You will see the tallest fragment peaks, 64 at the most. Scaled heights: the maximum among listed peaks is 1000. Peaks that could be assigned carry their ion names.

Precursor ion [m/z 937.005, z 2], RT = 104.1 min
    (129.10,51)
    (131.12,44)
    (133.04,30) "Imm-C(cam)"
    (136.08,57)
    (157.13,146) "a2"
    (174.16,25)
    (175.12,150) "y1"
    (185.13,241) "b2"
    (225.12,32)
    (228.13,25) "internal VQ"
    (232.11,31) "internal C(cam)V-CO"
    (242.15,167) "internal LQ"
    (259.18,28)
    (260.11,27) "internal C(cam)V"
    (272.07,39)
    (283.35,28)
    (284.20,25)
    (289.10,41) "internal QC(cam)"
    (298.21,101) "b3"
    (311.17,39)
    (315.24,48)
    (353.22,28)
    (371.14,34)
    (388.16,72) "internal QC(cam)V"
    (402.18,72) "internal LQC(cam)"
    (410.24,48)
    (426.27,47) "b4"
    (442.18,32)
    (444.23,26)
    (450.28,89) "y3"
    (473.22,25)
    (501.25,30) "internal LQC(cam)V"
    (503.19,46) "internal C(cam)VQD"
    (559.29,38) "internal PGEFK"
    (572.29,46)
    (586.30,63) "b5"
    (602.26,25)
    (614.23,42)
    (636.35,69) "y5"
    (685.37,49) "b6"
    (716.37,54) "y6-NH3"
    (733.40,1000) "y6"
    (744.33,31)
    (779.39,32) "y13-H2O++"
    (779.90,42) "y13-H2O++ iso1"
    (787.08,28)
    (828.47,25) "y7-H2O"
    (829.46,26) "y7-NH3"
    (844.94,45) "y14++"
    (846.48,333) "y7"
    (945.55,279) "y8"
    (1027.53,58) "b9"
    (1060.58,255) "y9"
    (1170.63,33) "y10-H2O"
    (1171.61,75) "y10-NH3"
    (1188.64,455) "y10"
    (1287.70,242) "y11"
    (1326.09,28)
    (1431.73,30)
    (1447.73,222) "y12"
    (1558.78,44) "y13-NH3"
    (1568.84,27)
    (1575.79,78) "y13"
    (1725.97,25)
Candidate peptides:
#1 AILQC(cam)VQDVLPGEFKR (0.99)
Modified residues: carbamidomethylation on C5
Elemental formula: C83H137N23O24S
Cleavages seen: 12 of 15
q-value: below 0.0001
Protein match: Histamine N-methyltransferase (LOC127366064, A0A8C4NUR8)
Species: Dicentrarchus labrax
Measured neutral mass: 1871.995 Da

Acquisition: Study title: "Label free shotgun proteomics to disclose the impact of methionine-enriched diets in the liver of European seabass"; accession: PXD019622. Sampled organism(s): Dicentrarchus labrax. Protease for the digest: trypsin. The mass spectrometer used for acquisition was Q Exactive.